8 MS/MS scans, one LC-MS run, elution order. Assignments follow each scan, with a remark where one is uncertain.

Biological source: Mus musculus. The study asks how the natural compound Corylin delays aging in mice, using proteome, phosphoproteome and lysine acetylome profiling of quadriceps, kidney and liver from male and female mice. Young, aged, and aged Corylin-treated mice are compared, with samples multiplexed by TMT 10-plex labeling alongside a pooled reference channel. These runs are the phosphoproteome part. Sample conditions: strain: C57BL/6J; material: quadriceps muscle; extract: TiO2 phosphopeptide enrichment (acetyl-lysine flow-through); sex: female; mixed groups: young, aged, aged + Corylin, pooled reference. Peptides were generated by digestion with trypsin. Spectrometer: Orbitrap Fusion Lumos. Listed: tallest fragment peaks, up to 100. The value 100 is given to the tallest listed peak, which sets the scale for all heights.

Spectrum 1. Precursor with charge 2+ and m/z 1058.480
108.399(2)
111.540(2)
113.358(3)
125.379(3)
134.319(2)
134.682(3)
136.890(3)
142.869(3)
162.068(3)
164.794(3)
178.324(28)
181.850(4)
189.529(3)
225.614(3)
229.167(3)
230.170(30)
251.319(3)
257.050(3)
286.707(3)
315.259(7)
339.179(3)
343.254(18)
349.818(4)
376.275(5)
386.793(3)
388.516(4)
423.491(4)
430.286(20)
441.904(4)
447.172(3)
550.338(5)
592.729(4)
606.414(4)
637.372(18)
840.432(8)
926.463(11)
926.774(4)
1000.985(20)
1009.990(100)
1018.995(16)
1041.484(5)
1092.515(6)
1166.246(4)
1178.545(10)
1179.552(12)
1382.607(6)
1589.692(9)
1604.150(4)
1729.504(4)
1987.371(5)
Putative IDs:
1. [TMT6plex]-LSPS[Phospho]Q[Deamidated]DHDSSDSSSK[TMT6plex], 90%
Fragment matches:
- 230.170: intact tag
- 315.259: a1
- 343.254: b1
- 376.275: y1
- 430.286: b2
- 550.338: y3
- 637.372: y4
- 840.432: b6-H3PO4
- 926.463: y7
- 1041.484: y8
- 1092.515: b8-H3PO4
- 1178.545: y9
- 1179.552: b9-H3PO4

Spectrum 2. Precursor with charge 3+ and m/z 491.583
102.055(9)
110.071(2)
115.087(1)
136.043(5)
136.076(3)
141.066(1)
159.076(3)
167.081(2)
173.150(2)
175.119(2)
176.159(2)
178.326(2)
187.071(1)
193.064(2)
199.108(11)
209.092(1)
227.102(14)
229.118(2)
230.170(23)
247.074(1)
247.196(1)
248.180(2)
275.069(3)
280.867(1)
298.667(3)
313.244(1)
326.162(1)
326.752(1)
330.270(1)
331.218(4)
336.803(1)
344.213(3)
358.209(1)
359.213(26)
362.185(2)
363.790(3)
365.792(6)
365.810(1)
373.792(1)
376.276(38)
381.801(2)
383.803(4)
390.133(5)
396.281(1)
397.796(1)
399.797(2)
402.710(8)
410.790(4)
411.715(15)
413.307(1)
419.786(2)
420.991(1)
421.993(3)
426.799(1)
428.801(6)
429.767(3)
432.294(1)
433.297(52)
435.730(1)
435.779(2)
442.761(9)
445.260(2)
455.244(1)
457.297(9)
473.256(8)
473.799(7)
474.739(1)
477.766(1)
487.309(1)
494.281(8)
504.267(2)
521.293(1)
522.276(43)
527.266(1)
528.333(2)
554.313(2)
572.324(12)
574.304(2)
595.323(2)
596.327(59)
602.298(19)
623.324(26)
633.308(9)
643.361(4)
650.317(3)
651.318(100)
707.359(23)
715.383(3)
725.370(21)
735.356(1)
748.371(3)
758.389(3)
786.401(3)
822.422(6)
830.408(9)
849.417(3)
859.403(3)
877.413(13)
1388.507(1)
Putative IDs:
1. [TMT6plex]-EYEPEM[Dioxidation]GK[TMT6plex], 90%
Fragment matches:
- 102.055: imm. E
- 136.076: imm. Y
- 199.108: int. EP-CO
- 209.092: int. EP-H2O
- 227.102: int. EP
- 230.170: intact tag
- 298.667: y3(2+)
- 331.218: a1
- 359.213: b1
- 376.276: y1
- 390.133: int. PEM[Dioxidation]
- 402.710: y5-H2O(2+)
- 411.715: y5(2+)
- 433.297: y2
- 494.281: a2
- 504.267: b2-H2O
- 522.276: b2
- 596.327: y3
- 623.324: a3
- 633.308: b3-H2O
- 651.318: b3
- 707.359: y4-H2O
- 725.370: y4
- 748.371: b4
- 822.422: y5
- 849.417: a5
- 859.403: b5-H2O
- 877.413: b5

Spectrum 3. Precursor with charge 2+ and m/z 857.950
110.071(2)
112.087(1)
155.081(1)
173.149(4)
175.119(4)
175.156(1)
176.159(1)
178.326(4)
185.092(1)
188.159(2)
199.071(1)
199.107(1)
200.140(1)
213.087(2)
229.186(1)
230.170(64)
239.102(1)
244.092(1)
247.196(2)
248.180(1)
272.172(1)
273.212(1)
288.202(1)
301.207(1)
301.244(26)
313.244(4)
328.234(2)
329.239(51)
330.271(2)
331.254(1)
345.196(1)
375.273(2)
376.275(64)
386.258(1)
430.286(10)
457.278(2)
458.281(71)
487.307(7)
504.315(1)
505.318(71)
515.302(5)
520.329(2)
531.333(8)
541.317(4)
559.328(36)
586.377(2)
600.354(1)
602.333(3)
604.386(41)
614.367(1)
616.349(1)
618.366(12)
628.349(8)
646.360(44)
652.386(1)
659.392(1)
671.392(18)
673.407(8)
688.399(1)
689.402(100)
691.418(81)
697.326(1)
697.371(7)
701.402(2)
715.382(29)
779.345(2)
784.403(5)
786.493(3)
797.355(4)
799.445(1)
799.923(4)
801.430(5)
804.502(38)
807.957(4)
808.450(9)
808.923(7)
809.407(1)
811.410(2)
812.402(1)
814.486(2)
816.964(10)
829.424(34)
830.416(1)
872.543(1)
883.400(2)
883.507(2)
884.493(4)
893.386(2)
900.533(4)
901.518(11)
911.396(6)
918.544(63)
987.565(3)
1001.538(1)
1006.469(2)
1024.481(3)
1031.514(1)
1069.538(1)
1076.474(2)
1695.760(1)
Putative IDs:
1. [TMT6plex]-VETSC[Trioxidation]NLSVEK[TMT6plex], 90%
Fragment matches:
- 230.170: intact tag
- 301.244: a1
- 329.239: b1
- 376.275: y1
- 430.286: a2
- 458.281: b2
- 487.307: y2-H2O
- 505.318: y2
- 531.333: a3
- 541.317: b3-H2O
- 559.328: b3
- 586.377: y3-H2O
- 604.386: y3
- 618.366: a4
- 628.349: b4-H2O
- 646.360: b4
- 673.407: y4-H2O
- 691.418: y4
- 779.345: b5-H2O
- 786.493: y5-H2O
- 797.355: b5
- 804.502: y5
- 883.400: a6
- 893.386: b6-H2O
- 900.533: y6-H2O
- 901.518: y6-NH3
- 911.396: b6
- 918.544: y6
- 1006.469: b7-H2O
- 1024.481: b7
- 1069.538: y7

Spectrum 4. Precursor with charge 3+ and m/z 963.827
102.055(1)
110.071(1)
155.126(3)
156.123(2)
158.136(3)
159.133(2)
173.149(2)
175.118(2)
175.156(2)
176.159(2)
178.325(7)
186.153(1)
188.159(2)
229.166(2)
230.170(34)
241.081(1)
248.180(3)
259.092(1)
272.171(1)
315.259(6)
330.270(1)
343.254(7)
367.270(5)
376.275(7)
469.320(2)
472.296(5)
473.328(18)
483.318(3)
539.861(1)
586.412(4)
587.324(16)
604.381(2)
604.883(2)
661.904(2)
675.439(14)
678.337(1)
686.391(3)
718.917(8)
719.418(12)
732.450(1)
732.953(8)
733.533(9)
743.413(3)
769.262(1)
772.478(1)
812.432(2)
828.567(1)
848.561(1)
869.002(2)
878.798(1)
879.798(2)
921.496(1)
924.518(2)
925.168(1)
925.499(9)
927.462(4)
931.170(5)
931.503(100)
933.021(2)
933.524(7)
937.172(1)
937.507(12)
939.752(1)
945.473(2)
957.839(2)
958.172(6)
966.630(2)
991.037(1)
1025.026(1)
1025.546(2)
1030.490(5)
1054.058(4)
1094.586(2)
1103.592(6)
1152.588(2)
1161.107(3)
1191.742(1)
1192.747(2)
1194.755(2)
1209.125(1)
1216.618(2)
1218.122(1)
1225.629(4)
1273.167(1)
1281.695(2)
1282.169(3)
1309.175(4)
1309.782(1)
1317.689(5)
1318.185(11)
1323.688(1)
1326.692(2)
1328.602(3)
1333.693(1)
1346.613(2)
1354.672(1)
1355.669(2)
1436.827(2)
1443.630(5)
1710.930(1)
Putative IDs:
1. [TMT6plex]-IK[TMT6plex]QHLENDPGS[Phospho]N[Deamidated]EDADIPK[TMT6plex] as its M+1 isotope, 70%
2. [TMT6plex]-IK[TMT6plex]QHLENDPGS[Phospho]NEDADIPK[TMT6plex] as its M+2 isotope, 15%
Deamidation and a 13C precursor both add about 1 Da.
Fragment matches (top candidate):
- 102.055: imm. E
- 110.071: imm. H
- 230.170: intact tag
- 315.259: a1
- 343.254: b1
- 376.275: y1
- 473.328: y2
- 483.318: b4(2+)
- 539.861: b5(2+)
- 586.412: y3
- 604.381: b6(2+)
- 604.883: b6(2+)+i
- 718.917: b8(2+)
- 719.418: b8(2+)+i
- 772.478: y5
- 828.567: b3
- 1354.672: y11-H3PO4
- 1355.669: y11-H3PO4+i
- 1436.827: b8

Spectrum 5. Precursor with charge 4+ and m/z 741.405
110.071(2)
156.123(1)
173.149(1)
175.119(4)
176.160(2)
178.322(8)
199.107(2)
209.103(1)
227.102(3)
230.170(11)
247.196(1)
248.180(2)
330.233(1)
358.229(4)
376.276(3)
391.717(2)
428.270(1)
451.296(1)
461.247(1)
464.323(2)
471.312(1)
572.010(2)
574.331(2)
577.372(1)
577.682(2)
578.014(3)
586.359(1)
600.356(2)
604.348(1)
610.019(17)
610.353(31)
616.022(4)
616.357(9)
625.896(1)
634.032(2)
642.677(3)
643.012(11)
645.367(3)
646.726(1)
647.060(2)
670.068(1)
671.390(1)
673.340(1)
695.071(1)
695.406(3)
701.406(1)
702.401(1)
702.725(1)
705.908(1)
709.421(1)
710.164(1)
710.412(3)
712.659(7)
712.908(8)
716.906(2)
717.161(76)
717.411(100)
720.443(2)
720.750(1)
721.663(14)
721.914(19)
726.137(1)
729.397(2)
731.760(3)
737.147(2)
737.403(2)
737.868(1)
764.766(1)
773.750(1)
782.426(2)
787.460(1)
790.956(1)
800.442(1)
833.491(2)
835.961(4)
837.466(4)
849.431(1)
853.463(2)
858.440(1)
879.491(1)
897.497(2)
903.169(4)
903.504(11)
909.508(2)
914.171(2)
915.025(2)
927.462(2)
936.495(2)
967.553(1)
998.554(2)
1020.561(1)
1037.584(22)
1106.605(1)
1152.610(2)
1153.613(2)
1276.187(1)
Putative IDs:
1. [TMT6plex]-QLEEES[Phospho]K[TMT6plex]AK[TMT6plex]N[Deamidated]ALAHALQSAR, 90%
Fragment matches:
- 110.071: imm. H
- 175.119: y1
- 230.170: intact tag
- 330.233: a1
- 358.229: b1
- 391.717: y7(2+)
- 461.247: y4
- 471.312: b2
- 574.331: y5
- 600.356: b3
- 642.677: b10(3+)
- 645.367: y6
- 646.726: y14(3+)
- 647.060: y14(3+)+i
- 701.406: a4
- 716.906: p-H3PO4(4+)
- 729.397: b4
- 737.147: p-NH3(4+)
- 737.403: p-NH3(4+)+i
- 782.426: y7
- 790.956: y13(2+)
- 853.463: y8
- 858.440: b5
- 927.462: b6-H3PO4
- 1020.561: y10-NH3
- 1037.584: y10
- 1152.610: y11
- 1153.613: y11+i

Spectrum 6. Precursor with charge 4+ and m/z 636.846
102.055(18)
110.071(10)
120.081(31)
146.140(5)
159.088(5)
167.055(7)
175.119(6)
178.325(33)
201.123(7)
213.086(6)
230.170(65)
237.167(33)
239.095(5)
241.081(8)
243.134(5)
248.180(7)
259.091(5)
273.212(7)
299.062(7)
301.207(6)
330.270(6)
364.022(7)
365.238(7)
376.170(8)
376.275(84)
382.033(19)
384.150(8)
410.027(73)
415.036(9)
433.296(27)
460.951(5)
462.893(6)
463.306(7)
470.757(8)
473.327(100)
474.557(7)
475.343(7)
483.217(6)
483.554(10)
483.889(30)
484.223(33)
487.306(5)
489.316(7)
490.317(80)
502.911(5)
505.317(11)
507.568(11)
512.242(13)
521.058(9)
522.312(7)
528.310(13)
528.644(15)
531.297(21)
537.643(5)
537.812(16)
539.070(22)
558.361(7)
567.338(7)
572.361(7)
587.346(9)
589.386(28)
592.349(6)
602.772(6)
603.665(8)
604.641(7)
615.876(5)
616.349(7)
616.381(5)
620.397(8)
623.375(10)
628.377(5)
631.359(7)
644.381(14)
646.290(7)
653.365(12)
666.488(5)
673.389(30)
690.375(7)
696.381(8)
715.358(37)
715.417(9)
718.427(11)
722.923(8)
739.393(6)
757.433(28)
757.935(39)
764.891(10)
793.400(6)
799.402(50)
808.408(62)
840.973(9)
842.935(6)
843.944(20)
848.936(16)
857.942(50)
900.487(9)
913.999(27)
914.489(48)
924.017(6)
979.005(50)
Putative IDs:
1. [TMT6plex]-ATEIAASK[TMT6plex]DVS[Phospho]PSQFPK[TMT6plex] as its M+1 isotope, 70%
2. [TMT6plex]-ATEIAASK[TMT6plex]DVS[Phospho]PSQ[Deamidated]FPK[TMT6plex], 20%
Deamidation and a 13C precursor both add about 1 Da.
Fragment matches (top candidate):
- 102.055: imm. E
- 120.081: imm. F
- 230.170: intact tag
- 237.167: y2(2+)
- 273.212: a1
- 301.207: b1
- 376.275: y1
- 473.327: y2
- 531.297: b3
- 572.361: int. K[TMT6plex]DV
- 615.876: b8(2+)
- 616.381: a4
- 620.397: y3
- 631.359: int. ASK[TMT6plex]D
- 644.381: b4
- 673.389: b9(2+)
- 715.417: b5
- 722.923: b10(2+)
- 757.433: b11-H3PO4(2+)
- 757.935: b11-H3PO4(2+)+i

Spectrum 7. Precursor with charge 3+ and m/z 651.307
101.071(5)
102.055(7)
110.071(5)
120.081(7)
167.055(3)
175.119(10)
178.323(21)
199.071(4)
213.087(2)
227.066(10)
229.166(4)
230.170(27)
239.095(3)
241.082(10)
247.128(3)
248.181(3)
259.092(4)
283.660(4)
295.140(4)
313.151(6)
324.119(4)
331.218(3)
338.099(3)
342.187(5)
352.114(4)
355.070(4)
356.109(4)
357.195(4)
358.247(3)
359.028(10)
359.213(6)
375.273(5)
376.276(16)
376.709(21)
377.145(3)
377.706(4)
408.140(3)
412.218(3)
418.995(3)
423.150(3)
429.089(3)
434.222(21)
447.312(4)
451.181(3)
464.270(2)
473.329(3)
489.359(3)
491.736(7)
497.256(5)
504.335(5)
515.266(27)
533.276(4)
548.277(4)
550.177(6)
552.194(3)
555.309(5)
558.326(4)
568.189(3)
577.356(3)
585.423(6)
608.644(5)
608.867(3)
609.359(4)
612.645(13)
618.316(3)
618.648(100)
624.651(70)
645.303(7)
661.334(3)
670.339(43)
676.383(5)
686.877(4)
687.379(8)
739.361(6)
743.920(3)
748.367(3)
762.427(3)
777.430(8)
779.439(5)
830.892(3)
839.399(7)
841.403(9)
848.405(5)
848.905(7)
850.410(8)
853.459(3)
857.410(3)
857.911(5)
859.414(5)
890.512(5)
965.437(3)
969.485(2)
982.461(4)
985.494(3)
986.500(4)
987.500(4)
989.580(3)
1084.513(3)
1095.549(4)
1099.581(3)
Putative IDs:
1. [TMT6plex]-Q[Deamidated]S[Phospho]SPFLDDC[Methylthio]K[TMT6plex]AR, 70%
2. anything else, 30%
Fragment matches:
- 120.081: imm. F
- 175.119: y1
- 230.170: intact tag
- 331.218: a1
- 359.213: b1
- 376.709: y4(2+)
- 434.222: y5(2+)
- 491.736: y6(2+)
- 515.266: b3-H3PO4
- 548.277: y7(2+)
- 618.648: p-H3PO4(3+)
- 645.303: p-H2O(3+)
- 661.334: y9-H2O(2+)
- 670.339: y9(2+)
- 748.367: y11-H3PO4(2+)
- 850.410: y5-NH3
- 965.437: y6-NH3
- 982.461: y6
- 987.500: b7-H3PO4
- 1095.549: y7

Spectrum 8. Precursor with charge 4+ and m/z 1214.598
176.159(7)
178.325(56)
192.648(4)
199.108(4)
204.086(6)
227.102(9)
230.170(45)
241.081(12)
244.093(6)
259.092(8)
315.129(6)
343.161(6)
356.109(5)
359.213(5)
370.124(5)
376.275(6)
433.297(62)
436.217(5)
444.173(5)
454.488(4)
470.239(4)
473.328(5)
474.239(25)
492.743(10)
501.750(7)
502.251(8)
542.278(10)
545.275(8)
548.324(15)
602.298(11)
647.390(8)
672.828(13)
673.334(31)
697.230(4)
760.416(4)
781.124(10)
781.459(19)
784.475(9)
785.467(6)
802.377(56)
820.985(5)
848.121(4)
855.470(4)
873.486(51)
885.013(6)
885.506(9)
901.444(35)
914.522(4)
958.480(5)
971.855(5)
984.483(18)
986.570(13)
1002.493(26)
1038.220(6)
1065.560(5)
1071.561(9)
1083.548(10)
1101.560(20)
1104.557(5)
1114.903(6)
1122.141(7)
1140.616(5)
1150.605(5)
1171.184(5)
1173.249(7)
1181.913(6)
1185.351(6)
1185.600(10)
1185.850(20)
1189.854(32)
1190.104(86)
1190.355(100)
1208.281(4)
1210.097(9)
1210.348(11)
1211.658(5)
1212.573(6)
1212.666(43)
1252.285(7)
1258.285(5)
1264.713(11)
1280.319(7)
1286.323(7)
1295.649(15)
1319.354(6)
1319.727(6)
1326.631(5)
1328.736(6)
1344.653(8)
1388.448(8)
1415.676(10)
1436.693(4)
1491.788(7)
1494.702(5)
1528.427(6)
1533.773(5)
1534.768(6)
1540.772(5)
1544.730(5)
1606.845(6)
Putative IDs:
1. [TMT6plex]-EDAGAEVTVNEAET[Phospho]ESQEEADVK[TMT6plex]DQ[Deamidated]AK[TMT6plex]PELPEVDGK[TMT6plex] as its M+1 isotope, 35%
2. [TMT6plex]-EDAGAEVTVNEAETES[Phospho]QEEADVK[TMT6plex]DQAK[TMT6plex]PELPEVDGK[TMT6plex] as its M+2 isotope, 30%
3. [TMT6plex]-EDAGAEVTVNEAET[Phospho]ESQEEADVK[TMT6plex]DQAK[TMT6plex]PELPEVDGK[TMT6plex] as its M+2 isotope, 15%
4. [TMT6plex]-EDAGAEVTVNEAET[Phospho]ESQ[Deamidated]EEADVK[TMT6plex]DQAK[TMT6plex]PELPEVDGK[TMT6plex] as its M+1 isotope, 5%
Fragment matches (top candidate):
- 199.108: int. PE-CO
- 227.102: int. PE
- 230.170: intact tag
- 241.081: int. EE-H2O
- 244.093: int. NE
- 259.092: int. EE
- 315.129: int. NEA
- 343.161: int. VNE
- 359.213: b1
- 376.275: y1
- 433.297: y2
- 444.173: int. NEAE
- 474.239: b2
- 545.275: b3
- 548.324: y3
- 602.298: b4
- 647.390: y4
- 673.334: b5
- 781.124: y15(3+)
- 781.459: y15(3+)+i
- 785.467: y10(2+)
- 802.377: b6
- 820.985: y11(2+)
- 855.470: y6-H2O
- 873.486: y6
- 885.506: y12(2+)
- 901.444: b7
- 971.855: y20(3+)
- 984.483: b8-H2O
- 986.570: y7
- 1002.493: b8
- 1083.548: b9-H2O
- 1101.560: b9
- 1171.184: y15(2+)
- 1189.854: p-H3PO4(4+)
- 1190.104: p-H3PO4(4+)+i
- 1190.355: p-H3PO4(4+)+2i
- 1210.097: p-NH3(4+)
- 1210.348: p-NH3(4+)+i
- 1212.666: y9
- 1319.727: y18-H2O(2+)
- 1326.631: b11-H2O
- 1328.736: y18(2+)
- 1344.653: b11
- 1415.676: b12
- 1436.693: b23-H3PO4(2+)
- 1491.788: y21-H2O(2+)
- 1544.730: b13
- 1606.845: y23-H3PO4(2+)